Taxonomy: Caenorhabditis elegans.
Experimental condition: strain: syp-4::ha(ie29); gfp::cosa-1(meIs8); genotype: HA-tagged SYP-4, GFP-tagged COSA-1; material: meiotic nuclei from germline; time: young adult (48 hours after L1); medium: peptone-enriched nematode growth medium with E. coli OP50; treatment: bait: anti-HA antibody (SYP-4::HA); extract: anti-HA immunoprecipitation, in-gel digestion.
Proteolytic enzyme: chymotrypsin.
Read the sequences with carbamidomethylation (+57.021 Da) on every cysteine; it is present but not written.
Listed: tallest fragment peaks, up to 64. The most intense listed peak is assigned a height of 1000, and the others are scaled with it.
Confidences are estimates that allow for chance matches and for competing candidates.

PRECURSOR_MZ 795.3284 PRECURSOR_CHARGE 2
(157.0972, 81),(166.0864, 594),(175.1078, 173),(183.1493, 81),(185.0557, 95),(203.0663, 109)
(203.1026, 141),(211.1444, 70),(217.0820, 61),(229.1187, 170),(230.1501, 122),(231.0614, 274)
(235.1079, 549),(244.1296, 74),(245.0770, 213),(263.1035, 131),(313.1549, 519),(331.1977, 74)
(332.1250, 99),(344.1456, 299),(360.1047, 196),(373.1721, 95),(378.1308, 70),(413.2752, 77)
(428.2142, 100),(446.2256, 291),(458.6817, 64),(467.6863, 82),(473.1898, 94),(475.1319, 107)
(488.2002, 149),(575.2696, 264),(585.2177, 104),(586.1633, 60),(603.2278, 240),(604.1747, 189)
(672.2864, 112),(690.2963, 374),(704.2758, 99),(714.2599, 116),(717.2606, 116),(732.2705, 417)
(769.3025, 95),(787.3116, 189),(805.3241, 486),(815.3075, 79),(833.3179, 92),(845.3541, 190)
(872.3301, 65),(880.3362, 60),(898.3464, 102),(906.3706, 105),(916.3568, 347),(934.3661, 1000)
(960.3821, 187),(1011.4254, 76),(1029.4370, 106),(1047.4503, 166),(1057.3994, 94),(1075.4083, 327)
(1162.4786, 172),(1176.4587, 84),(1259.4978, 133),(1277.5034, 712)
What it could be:
1. TTKDEDDELDDFF, 99%
Modifications: none
Calculated monoisotopic mass: 1588.6417 Da
Precursor error: +0.4 ppm
Intensity explained: 74%
Bonds covered: 11 of 12
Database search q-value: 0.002
Protein: NUC153 domain-containing protein (CELE_F58B3.4, Q20969)
Residues: 97-109
Measured neutral mass: 1588.642 Da
Peak labels:
166.0864,y1
313.1549,y2
203.1026,b2
331.1977,b3
446.2256,b4
575.2696,b5
690.2963,b6
805.3241,b7
934.3661,b8
467.6863,b8 2+
1047.4503,b9
1162.4786,b10
1277.5034,b11
428.2142,b4-H2O
672.2864,b6-H2O
787.3116,b7-H2O
916.3568,b8-H2O
458.6817,b8-H2O 2+
1029.4370,b9-H2O
1259.4978,b11-H2O
704.2758,b12-NH3 2+
175.1078,a2
906.3706,a8
203.0663,int DD-CO
217.0820,int DE-CO
229.1187,int LD
230.1501,int TK
231.0614,int DD
235.1079,int DF-CO
244.1296,int KD
245.0770,int DE
263.1035,int DF
344.1456,int LDD
360.1047,int DED
373.1721,int KDE
378.1308,int DDF
473.1898,int DDEL
475.1319,int DEDD
488.2002,int KDED